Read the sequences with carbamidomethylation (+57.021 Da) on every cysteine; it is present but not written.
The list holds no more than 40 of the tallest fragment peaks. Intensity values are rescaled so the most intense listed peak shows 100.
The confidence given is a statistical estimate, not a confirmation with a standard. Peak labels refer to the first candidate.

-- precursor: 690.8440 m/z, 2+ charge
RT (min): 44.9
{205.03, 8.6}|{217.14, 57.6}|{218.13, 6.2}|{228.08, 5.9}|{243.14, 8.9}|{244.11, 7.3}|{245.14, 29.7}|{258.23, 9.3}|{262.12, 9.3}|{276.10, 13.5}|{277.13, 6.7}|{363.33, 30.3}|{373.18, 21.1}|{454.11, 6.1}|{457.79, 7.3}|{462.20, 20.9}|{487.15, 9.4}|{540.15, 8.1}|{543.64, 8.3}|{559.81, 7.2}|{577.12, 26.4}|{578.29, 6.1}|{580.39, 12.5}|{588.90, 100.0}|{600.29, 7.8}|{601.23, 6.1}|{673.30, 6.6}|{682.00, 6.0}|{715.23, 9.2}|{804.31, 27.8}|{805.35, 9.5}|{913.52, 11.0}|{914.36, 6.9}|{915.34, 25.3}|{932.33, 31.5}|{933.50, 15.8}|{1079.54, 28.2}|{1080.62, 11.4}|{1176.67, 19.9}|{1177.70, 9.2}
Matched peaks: 276.10 = y2; 363.33 = y3; 462.20 = y4; 932.33 = y8; 1079.54 = y9; 540.15 = y9^2; 1176.67 = y10; 588.90 = y10^2; 205.03 = b2; 258.23 = y2-H2O; 915.34 = y8-NH3; 457.79 = y8-H2O^2; 577.12 = y5 or b5; 804.31 = y7 or b7; 682.00 = parent-H2O^2; 933.50 = y8+i; 1080.62 = y9+i; 1177.70 = y10+i
Top candidate: GFPFQNIDVSEK
Estimated confidence: 99%
Monoisotopic mass: 1379.6721 Da; Intensity explained: 61%; Cleavages seen: 6 of 11; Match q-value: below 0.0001; Source protein: N-acetyl-S-hydroxy-L-cysteine reductase (cmoI, O34639); Protein's organism: Bacillus subtilis; Residues whose order the peaks leave open: G1-F2, Q5-D8, E11-K12

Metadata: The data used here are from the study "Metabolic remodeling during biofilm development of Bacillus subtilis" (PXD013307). Sample source (organism): Bacillus subtilis subsp. subtilis NCIB 3610 = ATCC 6051 = DSM 10. The sample: strain: NCIB 3610; material: pellicle biofilm cells; time: 32 h. The peptides come from proteins digested with trypsin. Fragmentation | HCD. Fragments were measured at unit resolution, so match them within 0.5 m/z.